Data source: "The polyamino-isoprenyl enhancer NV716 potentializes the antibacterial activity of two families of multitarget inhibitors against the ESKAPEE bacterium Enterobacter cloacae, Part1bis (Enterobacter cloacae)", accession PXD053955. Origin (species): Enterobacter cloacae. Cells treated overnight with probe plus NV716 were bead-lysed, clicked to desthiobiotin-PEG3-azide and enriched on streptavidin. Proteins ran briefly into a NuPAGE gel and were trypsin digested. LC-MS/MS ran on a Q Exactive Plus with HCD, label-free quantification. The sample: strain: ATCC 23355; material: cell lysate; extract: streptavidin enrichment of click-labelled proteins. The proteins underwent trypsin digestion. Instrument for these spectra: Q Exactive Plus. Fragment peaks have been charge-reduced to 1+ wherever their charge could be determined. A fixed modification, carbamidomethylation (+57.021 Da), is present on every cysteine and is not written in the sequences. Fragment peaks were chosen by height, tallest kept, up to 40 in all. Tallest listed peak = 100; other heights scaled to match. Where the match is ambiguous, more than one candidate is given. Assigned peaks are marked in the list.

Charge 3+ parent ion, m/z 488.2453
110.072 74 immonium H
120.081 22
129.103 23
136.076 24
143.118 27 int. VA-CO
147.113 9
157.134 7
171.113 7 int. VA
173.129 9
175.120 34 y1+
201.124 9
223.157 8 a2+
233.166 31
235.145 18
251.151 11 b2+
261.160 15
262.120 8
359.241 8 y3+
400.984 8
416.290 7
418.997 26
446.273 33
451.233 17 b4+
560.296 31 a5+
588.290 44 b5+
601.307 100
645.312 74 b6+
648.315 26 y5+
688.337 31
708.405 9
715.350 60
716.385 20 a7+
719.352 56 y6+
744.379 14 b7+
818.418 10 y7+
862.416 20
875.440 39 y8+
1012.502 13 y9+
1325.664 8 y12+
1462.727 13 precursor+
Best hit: HLEAHGVACEAIR
Probability correct: 0.99
Mods: only the fixed ones
Theoretical neutral mass: 1461.7147 Da
Precursor mass error: -0.4 ppm
Share of listed intensity explained: 53%
Bond coverage: 9 of 12